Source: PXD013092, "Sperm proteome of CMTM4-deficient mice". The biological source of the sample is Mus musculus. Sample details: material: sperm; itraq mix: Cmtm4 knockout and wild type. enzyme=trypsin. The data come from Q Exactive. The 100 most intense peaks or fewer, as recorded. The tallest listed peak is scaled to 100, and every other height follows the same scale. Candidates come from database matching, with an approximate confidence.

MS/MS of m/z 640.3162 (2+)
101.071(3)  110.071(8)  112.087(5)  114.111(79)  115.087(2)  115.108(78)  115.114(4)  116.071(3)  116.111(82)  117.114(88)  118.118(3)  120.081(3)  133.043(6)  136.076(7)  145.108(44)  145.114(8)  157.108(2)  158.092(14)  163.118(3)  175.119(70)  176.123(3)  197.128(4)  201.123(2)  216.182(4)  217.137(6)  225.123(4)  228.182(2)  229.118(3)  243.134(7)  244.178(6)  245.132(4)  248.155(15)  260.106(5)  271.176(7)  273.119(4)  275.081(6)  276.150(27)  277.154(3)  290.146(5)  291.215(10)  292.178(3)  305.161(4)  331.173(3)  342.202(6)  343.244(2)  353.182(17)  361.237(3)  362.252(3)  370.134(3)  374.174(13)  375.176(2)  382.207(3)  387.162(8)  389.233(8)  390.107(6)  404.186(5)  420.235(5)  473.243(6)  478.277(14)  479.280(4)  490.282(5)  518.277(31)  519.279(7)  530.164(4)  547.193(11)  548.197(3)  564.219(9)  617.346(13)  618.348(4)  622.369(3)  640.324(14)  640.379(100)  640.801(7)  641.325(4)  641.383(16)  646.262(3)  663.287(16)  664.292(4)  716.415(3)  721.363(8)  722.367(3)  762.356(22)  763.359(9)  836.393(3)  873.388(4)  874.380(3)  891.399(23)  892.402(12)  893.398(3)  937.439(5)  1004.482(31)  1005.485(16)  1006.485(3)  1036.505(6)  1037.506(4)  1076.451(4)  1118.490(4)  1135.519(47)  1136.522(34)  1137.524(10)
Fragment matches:
- 175.12: y1 +R
- 290.15: y2 +D
- 404.19: y3 +N
- 564.22: y4 +C[Carbamidomethyl]
- 663.29: y5 +V
- 762.36: y6 +V
- 891.40: y7 +E
- 1004.48: y8 +I
- 276.15: b1 +[iTRAQ4plex]-M
- 389.23: b2 +I
- 518.28: b3 +E
- 617.35: b4 +V
- 716.42: b5 +V
- 157.11: y1-18
- 158.09: y1-17
- 273.12: y2-17
- 387.16: y3-17
- 547.19: y4-17
- 646.26: y5-17
- 873.39: y7-18
- 874.38: y7-17
- 248.16: a1
- 361.24: a2
- 490.28: a3
- 201.12: internal EV-28
- 225.12: internal IE-18
- 229.12: internal EV
- 243.13: internal IE
- 260.11: internal VC[Carbamidomethyl]
- 275.08: internal C[Carbamidomethyl]N
- 342.20: internal IEV
- 390.11: internal C[Carbamidomethyl]ND
- 112.09: imm. R-17
- 133.04: imm. C(cam)
- 145.11: intact tag
- 114.11: reporter
- 115.11: reporter
- 115.11: reporter
- 116.11: reporter
- 117.11: reporter
- 118.12: reporter isotope
- 176.12: y1 isotope
- 277.15: b1 isotope
- 519.28: b3 isotope
- 548.20: y4-17 isotope
- 618.35: b4 isotope
- 664.29: y5 isotope
- 763.36: y6 isotope
- 892.40: y7 isotope
- 893.40: y7 2nd isotope
- 1005.49: y8 isotope
- 1006.49: y8 2nd isotope
Proposed sequence: [iTRAQ4plex]-MIEVVC[Carbamidomethyl]NDR 99%
Modifications: an iTRAQ 4-plex tag on the N-terminus and carbamidomethylation on C6
Formula: C49[13C]3H90N15[15N]O17S2
Matched intensity: 65%
Backbone bonds with an ion: 8 of 8
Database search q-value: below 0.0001
Order not fixed by the main ion series: none